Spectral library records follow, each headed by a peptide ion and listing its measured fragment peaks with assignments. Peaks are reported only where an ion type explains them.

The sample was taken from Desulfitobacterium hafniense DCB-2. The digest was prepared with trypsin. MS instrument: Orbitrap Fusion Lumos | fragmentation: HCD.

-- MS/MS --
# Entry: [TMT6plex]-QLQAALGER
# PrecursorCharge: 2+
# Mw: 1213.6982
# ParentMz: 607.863
MZ | Intensity | assignment
112.09 | 0.10 | imm. R-NH3
115.09 | 0.10 | internal AA-CO
143.08 | 0.10 | internal AA
158.09 | 0.25 | y(1)-NH3
175.12 | 1.00 | y(1)
200.10 | 0.14 | internal QA
230.17 | 0.94 | tag ion
271.14 | 0.12 | internal QAA
313.19 | 0.15 | internal LQA
330.24 | 0.63 | a(1)
344.16 | 0.20 | y(3)-NH3
358.23 | 0.75 | b(1)
384.23 | 0.15 | internal LQAA
471.32 | 0.46 | b(2)
474.27 | 0.16 | y(4)
599.34 | 0.12 | precursor-NH3^2
599.38 | 0.56 | b(3)
616.35 | 0.27 | y(6)
670.41 | 0.72 | b(4)
741.45 | 0.83 | b(5)
744.41 | 0.40 | y(7)
854.54 | 0.21 | b(6)
857.49 | 0.65 | y(8)
911.56 | 0.18 | b(7)
Est. probability: 99%